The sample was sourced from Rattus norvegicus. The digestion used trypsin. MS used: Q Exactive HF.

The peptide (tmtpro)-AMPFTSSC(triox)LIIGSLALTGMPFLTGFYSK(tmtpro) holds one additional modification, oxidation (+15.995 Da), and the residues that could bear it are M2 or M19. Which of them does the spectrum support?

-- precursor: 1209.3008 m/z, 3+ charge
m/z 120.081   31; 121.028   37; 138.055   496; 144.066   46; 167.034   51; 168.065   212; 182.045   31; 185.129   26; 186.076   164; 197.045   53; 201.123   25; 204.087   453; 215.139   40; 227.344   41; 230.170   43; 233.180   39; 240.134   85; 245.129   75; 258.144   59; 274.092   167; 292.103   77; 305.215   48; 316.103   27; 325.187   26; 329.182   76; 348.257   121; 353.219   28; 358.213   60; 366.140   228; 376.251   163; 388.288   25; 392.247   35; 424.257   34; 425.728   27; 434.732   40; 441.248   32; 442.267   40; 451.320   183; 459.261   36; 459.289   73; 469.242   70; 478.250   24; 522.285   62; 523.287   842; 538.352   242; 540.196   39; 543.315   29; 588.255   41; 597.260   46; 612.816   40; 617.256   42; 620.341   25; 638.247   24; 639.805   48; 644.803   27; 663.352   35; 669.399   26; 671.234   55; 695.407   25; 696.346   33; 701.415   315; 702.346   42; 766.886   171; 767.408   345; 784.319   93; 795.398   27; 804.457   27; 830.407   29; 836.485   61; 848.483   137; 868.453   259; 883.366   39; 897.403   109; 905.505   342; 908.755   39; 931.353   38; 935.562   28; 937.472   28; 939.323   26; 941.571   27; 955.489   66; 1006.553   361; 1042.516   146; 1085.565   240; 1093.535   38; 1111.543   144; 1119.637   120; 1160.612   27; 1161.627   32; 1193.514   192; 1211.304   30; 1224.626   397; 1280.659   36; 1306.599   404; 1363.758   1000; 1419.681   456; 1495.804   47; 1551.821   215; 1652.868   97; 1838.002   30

The signal assigned to b2 at 523.287, b9 at 1306.599 and b10 at 1419.681 is compatible with M2 and not with M19. So it is M2: (tmtpro)-AM(ox)PFTSSC(triox)LIIGSLALTGMPFLTGFYSK(tmtpro).

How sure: fairly high
What each peak is:
y9	1363.758
b2	523.287
b10	1419.681
b9	1306.599
y6	1006.553
b4	767.408
y5	905.505
y3	701.415
b5	868.453
y2	538.352
y11	1551.821
b8	1193.514
y1	451.320
b1	376.251
b7	1042.516
y4	848.483
a1	348.257
y7	1119.637
y12	1652.868
int IGS-H2O	240.134
int GSLA	329.182
int PF	245.129
b2-CH4SO	459.289
b6	955.489
int PFL	358.213
int IGS	258.144
int PFTSSC(triox)	671.234
tag ion	305.215
int LT	215.139
int PFLT	459.261
int PFLTGF	663.352
F immonium	120.081
b6-H2O	937.472
b5-CH4SO	804.457
int LA	185.129
b3	620.341
int SL	201.123